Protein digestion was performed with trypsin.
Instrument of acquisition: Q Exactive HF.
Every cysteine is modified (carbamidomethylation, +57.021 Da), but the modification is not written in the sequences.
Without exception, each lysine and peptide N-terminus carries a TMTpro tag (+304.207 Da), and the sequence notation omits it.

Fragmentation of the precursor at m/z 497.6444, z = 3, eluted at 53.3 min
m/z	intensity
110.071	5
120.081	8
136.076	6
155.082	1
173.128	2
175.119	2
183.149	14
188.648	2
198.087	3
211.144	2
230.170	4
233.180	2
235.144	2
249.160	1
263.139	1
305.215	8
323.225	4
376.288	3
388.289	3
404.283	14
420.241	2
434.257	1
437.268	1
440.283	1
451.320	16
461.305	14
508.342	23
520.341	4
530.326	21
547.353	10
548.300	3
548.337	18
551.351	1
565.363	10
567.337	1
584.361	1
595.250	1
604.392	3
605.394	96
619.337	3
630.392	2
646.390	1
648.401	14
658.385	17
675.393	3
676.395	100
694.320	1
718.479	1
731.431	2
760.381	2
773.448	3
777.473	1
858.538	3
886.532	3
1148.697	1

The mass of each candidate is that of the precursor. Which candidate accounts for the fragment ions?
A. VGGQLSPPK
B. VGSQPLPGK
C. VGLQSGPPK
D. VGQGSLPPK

Option: B; peptide: VGSQPLPGK.

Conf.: 0.99
Fragment matches:
- y_1, 451.320
- y_2, 508.342
- y_3, 605.394
- y_4, 718.479
- b_1, 404.283
- b_2, 461.305
- b_3, 548.337
- b_4, 676.395
- b_5, 773.448
- b_6, 886.532
- b_3-H2O, 530.326
- b_4-H2O, 658.385
- a_1, 376.288
- a_3, 520.341
- a_4, 648.401
- a_6, 858.538
- internal PG, 155.082
- internal PL-CO, 183.149
- internal PL, 211.144
- whole tag, 305.215